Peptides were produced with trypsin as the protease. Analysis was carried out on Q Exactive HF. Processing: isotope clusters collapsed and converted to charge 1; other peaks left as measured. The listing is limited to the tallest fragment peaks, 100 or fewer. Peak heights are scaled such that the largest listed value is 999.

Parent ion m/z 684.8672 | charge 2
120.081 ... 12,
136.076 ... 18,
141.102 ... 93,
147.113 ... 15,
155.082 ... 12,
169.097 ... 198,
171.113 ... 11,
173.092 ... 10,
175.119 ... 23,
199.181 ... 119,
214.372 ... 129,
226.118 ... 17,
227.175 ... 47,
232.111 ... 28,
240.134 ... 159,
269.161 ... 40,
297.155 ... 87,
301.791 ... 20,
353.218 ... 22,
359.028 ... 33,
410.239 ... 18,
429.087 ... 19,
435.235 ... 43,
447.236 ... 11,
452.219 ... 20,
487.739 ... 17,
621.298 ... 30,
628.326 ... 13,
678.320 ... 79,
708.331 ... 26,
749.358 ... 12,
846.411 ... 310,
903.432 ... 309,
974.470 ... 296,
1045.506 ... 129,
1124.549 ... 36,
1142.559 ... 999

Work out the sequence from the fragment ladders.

The precursor ion at m/z 684.8672 carries charge 2+, so its neutral mass is 1367.720 Da.

y ions, from the C-terminus, starting at water plus a proton (19.018):
y1 175.119: +156.101 = R
y3 435.235: +260.116 = possibly L/I + M(+15.99), or P + Y (order not shown)
y? 621.298: +186.063 = possibly W, or A + D, or E + G (order not shown)
y? 678.320: +57.022 = G
y? 749.358: +71.038 = A
y? 846.411: +97.053 = P
y? 903.432: +57.021 = G
y? 974.470: +71.038 = A
y? 1045.506: +71.036 = A
y? 1142.559: +97.053 = P
End of the y ladder to MH+: 226.17 = possibly L/I + L/I

These steps get as far as [226.17]PAAGPAG[186.063][260.116]R, leaving the gaps open.

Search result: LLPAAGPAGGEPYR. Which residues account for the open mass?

LL accounts for the 226.17 gap (calc. 226.168).
GE accounts for the 186.063 gap (calc. 186.064).
PY accounts for the 260.116 gap (calc. 260.116).
The whole peptide comes to 1367.720 Da, against 1367.720 measured.

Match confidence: almost certain, 99%
Explained peaks: y1 = 175.119 | y3 = 435.235 | y5 = 621.298 | y6 = 678.320 | y7 = 749.358 | y8 = 846.411 | y9 = 903.432 | y9^2+ = 452.219 | y10 = 974.470 | y10^2+ = 487.739 | y11 = 1045.506 | y12 = 1142.559 | y13^2+ = 628.326 | b2 = 227.175 | y12-18 = 1124.549 | a2 = 199.181 | internal PA-28 = 141.102 | internal GP = 155.082 | internal PA = 169.097 | internal AGP = 226.118 | internal PAA = 240.134 | internal PAAG = 297.155 | internal LPAA = 353.218 | Y immonium = 136.076